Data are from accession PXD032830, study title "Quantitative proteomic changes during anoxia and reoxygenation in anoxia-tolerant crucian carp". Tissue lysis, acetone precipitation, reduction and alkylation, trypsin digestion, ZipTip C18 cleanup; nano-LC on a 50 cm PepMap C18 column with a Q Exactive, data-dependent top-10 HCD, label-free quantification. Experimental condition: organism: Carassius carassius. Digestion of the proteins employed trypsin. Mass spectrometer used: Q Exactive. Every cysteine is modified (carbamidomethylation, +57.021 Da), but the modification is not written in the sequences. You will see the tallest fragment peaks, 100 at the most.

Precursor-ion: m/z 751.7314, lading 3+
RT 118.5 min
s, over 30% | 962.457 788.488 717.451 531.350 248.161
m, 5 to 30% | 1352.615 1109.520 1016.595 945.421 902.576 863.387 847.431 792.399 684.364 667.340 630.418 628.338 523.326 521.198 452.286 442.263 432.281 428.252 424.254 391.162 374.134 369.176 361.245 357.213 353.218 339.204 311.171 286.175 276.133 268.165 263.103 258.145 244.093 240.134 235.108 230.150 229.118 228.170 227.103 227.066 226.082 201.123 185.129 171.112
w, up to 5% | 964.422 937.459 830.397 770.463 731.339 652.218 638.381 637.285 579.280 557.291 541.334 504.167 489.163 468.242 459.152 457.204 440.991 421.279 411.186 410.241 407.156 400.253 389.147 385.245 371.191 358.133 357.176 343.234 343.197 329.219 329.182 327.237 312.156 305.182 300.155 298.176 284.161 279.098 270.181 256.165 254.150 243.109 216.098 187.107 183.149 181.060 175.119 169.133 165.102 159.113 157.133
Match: VKVDNQYDFQDIASVVALTK
Reliability: 0.99
PTMs: none
Molecular formula: C101H161N25O33
Theoretical neutral mass: 2252.1689 Da
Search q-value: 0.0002
Neutral mass: 2252.172 Da
Residues whose order the peaks leave open: V1-K2, N5-Q6, T19-K20
Peak labels: int IA-CO = 157.133, int SV-CO = 159.113, int VA = 171.112, int IA = 185.129, int SV = 187.107, int DI-CO = 201.123, int QD-CO = 216.098, b2 = 228.170, int DI = 229.118, y2-H2O = 230.150, int DF-CO = 235.108, int ASV-H2O = 240.134, int NQ = 243.109, int QD = 244.093, y2 = 248.161, int ASV = 258.145, int DF = 263.103, int SVV-H2O = 268.165, int VVA = 270.181, int FQ = 276.133, int YD = 279.098, int SVV = 286.175, int DIA = 300.155, b3 = 327.237, int KVD = 343.197, y3-H2O = 343.234, int QDI = 357.176, int ASVV = 357.213, int DNQ = 358.133, y3 = 361.245, int VALT = 385.245, int DFQ = 391.162, int QYD = 407.156, b4-H2O = 424.254, y4 = 432.281, b4 = 442.263, int VDNQ = 457.204, int DNQY = 521.198, y5 = 531.350, y6 = 630.418, b6-NH3 = 667.340, b6 = 684.364, y7 = 717.451, y8 = 788.488, b7-NH3 = 830.397, b7 = 847.431, b8-NH3 = 945.421, b8 = 962.457, y10 = 1016.595, b9 = 1109.520, b11 = 1352.615